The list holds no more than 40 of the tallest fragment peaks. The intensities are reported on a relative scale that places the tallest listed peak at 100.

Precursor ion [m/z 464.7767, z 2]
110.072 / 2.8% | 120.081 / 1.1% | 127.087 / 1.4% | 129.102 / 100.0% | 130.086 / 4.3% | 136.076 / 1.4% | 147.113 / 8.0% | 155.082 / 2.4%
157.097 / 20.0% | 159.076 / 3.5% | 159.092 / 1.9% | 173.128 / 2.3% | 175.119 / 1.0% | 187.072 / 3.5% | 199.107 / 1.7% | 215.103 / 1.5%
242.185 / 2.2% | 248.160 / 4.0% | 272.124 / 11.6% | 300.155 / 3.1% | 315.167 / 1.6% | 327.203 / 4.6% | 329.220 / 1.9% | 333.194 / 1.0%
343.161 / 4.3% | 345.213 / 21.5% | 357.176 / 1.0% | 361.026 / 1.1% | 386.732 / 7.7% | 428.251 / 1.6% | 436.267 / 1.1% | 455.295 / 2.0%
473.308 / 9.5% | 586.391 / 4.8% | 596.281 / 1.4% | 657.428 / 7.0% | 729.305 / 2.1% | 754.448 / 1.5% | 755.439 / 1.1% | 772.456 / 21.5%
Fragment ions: a2 at 129.102; y1-NH3 at 130.086; y1 at 147.113; b2 at 157.097; int. DA-CO at 159.076; int. DA at 187.072; int. PT at 199.107; int. VD at 215.103; int. IK at 242.185; y2 at 248.160; b3 at 272.124; int. DAI at 300.155; a4 at 315.167; y3-H2O at 327.203; y6^2+ at 329.220; b4 at 343.161; y3 at 345.213; y7^2+ at 386.732; int. DAIK at 428.251; y8^2+ at 436.267; y4-H2O at 455.295; y4 at 473.308; y5 at 586.391; y6 at 657.428; y7-H2O at 754.448; y7 at 772.456
Sequence: GVDAIKPTK
Certainty: very high, 99%
Modified residues: none
Share of listed intensity explained: 92%

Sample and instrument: Protein digestion was performed with trypsin. MS2 spectra: HCD, acquired on Q Exactive HF.